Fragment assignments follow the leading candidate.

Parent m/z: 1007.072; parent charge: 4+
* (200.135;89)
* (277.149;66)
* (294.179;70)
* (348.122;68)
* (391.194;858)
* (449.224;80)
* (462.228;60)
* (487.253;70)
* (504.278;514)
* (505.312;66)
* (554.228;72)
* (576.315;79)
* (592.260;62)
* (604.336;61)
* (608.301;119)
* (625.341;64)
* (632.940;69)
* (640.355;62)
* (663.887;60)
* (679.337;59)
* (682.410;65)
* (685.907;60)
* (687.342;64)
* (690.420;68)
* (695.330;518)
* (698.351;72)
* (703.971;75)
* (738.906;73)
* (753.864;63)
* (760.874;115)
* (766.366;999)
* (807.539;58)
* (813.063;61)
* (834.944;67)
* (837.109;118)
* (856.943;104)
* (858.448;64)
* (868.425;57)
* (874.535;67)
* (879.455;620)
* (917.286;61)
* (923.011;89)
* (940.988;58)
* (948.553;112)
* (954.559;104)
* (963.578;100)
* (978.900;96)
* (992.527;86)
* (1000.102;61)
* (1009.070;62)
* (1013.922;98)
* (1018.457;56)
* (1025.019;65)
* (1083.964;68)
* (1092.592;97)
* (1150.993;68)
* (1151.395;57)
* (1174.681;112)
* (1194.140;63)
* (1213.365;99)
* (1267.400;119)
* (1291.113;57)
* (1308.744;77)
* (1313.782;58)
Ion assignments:
ion	m/z
y2	294.179
y5	608.301
y6	695.330
y7	766.366
y8	879.455
y9	992.527
y31+++	1150.993
y32+++	1174.681
b3	391.194
b4	504.278
b10	1092.592
b25+++	954.559
y2-NH3	277.149
y16-H2O++	858.448
b4-NH3	487.253
a2	200.135
Top candidate: NLYIAGFSLLLSFLLRR[Deamidated]LVTLISQQATLLASNEAFK
Probability correct: 0.35
Next best: NLYIAGFSLLLSFLLR[Deamidated]RLVTLISQQATLLASNEAFK - 0.30; NLYIAGFSLLLSFLLRRLVTLISQQATLLASNEAFK selected as M+1 - 0.10; NLYIAGFSLLLSFLLRRLVTLISQQ[Deamidated]ATLLASNEAFK - 0.05
Organism: Rattus norvegicus

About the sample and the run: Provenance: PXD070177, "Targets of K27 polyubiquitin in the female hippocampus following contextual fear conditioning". Biological source: Rattus norvegicus. Conditions of this sample: strain: Sprague-Dawley; material: dorsal hippocampus CA1; extract: K27 polyubiquitin immunoprecipitation; sex: female. Enzyme used for proteolysis: trypsin. The experiment used Bruker Daltonics timsTOF series as its mass spectrometer.